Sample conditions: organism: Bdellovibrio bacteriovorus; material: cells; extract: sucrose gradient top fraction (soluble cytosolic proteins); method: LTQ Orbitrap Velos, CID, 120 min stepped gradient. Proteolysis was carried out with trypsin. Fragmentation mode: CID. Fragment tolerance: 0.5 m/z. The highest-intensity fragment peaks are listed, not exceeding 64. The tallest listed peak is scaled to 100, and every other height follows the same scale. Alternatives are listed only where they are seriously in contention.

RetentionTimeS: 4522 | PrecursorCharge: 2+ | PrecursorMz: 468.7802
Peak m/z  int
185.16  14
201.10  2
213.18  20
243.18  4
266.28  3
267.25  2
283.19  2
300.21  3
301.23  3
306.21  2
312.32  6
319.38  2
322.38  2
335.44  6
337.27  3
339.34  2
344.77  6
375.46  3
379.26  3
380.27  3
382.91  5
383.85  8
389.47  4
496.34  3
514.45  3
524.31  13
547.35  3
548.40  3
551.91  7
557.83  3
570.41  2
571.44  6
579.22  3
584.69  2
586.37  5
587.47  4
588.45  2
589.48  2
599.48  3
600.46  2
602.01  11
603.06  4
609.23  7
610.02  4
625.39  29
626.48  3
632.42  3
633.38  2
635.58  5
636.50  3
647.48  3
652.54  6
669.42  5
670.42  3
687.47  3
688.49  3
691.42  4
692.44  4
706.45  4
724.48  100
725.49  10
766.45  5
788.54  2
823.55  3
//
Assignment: IVVTTFTR
Conf.: 0.98
PTMs: none
Chemical formula: C43H73N11O12
Explained intensity: 52%
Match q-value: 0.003
Order not shown by the fragments: F6-R8
Matched peaks: {"185.16": "a2", "213.18": "b2", "312.32": "b3", "496.34": "b5-H2O", "514.45": "b5", "524.31": "y4", "625.39": "y5", "626.48": "y5 M+1", "706.45": "y6-H2O", "724.48": "y6", "725.49": "y6 M+1", "823.55": "y7"}